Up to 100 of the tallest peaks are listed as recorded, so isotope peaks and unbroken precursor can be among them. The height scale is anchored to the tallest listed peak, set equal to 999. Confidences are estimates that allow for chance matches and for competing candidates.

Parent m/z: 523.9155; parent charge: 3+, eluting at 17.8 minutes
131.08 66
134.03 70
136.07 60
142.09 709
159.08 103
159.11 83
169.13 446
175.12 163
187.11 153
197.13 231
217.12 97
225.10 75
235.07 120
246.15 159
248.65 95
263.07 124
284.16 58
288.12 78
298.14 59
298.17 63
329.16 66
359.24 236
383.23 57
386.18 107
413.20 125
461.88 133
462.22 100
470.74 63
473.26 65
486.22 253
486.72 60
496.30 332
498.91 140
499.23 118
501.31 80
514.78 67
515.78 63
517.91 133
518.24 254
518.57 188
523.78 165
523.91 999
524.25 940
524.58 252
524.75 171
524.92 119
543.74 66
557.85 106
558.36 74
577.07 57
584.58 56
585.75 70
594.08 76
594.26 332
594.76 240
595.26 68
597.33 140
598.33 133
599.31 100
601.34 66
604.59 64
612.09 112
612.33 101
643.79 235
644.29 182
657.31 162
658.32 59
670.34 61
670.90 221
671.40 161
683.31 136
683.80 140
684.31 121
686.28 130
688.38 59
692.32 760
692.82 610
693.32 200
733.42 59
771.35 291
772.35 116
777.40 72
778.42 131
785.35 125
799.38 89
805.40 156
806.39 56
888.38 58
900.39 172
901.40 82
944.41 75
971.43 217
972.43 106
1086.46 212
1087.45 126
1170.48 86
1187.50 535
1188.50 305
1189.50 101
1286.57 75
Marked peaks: p+++ at 523.91 | p+++ isotope at 524.25 | y12++ at 692.32 | y12++ isotope at 692.82 | y10 at 1187.50 | int(PV-CO) at 169.13 | y10++ at 594.26 | y4 at 496.30 | y10 isotope at 1188.50 | y6 at 771.35 | p-NH3+++ at 518.24 | y8++ at 486.22 | p+++ 2nd isotope at 524.58 | y10++ isotope at 594.76 | y3 at 359.24 | y11++ at 643.79 | int(PV) at 197.13 | y8 at 971.43 | y9 at 1086.46 | y12++ 2nd isotope at 693.32 | p-NH3+++ isotope at 518.57 | y11++ isotope at 644.29 | y7 at 900.39 | y1 at 175.12 | y5 at 657.31 | y2 at 246.15 | y12-NH3++ at 683.80 | y12-H2O++ at 683.31 | p-H2O+++ at 517.91 | y12+++ at 461.88 | y9 isotope at 1087.45 | int(PVTD) at 413.20 | y12-NH3++ isotope at 684.31 | p+++ 3rd isotope at 524.92 | y6 isotope at 772.35 | y6++ at 386.18 | y8 isotope at 972.43 | y12+++ isotope at 462.22 | b5 at 599.31 | y4++ at 248.65 | b7 at 799.38 | y10-NH3 at 1170.48 | a1 at 159.11 | y7 isotope at 901.40 | int(TDA) at 288.12 | y11 at 1286.57 | y10-NH3++ at 585.75 | y10++ 2nd isotope at 595.26 | y5++ at 329.16 | y9++ at 543.74 | int(PVT) at 298.17 | b6 at 670.34 | y8++ isotope at 486.72 | y5 isotope at 658.32 | b2 at 284.16 | b3 at 383.23
Proposed peptide: K[Carboxymethyl]PVTDAENC[Carboxymethyl]HLAR
Confidence: 0.75

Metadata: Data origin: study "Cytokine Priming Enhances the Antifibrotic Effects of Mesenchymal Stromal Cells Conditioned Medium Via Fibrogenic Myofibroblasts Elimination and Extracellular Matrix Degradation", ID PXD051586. organism=Homo sapiens. Experimental condition: strain: adipose-derived mesenchymal stromal cells; material: conditioned medium; treatment: none (resting); extract: proteins retained on 3 kDa filter. Protease: trypsin. The peptides were measured on Orbitrap Fusion.